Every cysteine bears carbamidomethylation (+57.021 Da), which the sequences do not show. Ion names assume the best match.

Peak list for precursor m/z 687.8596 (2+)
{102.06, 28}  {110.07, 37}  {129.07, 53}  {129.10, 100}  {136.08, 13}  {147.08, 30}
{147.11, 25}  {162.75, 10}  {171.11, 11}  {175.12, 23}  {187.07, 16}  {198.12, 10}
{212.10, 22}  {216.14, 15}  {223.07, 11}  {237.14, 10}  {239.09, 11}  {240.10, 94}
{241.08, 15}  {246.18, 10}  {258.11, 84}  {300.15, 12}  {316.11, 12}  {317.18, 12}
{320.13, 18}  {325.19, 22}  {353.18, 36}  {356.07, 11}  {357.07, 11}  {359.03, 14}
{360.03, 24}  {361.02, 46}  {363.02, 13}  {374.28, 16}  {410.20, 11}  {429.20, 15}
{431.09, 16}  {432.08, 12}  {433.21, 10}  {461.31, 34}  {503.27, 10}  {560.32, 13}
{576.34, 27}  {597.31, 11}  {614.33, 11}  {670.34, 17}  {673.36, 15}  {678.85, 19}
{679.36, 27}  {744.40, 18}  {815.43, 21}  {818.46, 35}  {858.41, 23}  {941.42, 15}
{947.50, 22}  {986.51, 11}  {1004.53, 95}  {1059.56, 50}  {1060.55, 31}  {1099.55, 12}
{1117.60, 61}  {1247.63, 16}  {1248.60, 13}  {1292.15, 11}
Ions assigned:
- 147.11: y1 +K
- 246.18: y2 +V
- 374.28: y3 +K
- 461.31: y4 +S
- 576.34: y5 +D
- 818.46: y7 +EI
- 947.50: y8 +E
- 1004.53: y9 +G
- 1117.60: y10 +L
- 258.11: b2 +EQ
- 129.10: y1-H2O
- 986.51: y9-H2O
- 614.33: y11-H2O²⁺
- 240.10: b2-H2O
- 241.08: b2-NH3
- 353.18: b3-H2O
- 410.20: b4-H2O
- 102.06: a1
- 678.85: precursor-H2O²⁺
- 171.11: internal LG
- 187.07: internal GE
- 198.12: internal SK-H2O
- 216.14: internal SK
- 300.15: internal LGE
- 316.11: internal GEE
- 429.20: internal LGEE
- 679.36: precursor-H2O²⁺ iso1
Assignment: EQLGEEIDSKVK
How sure: almost certain
Mods: none
Chemical formula: C58H99N15O23
Cleavages seen: 9 of 11
Protein match: Nucleolar RNA helicase 2 (DDX21, Q9NR30)
Residues: 659-670
Residues the ladder does not order: E1-Q2, E6-I7

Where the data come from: The sample derives from Homo sapiens. Proteolysis was carried out with trypsin. Mass spectrometer Orbitrap Exploris 240, fragmentation HCD.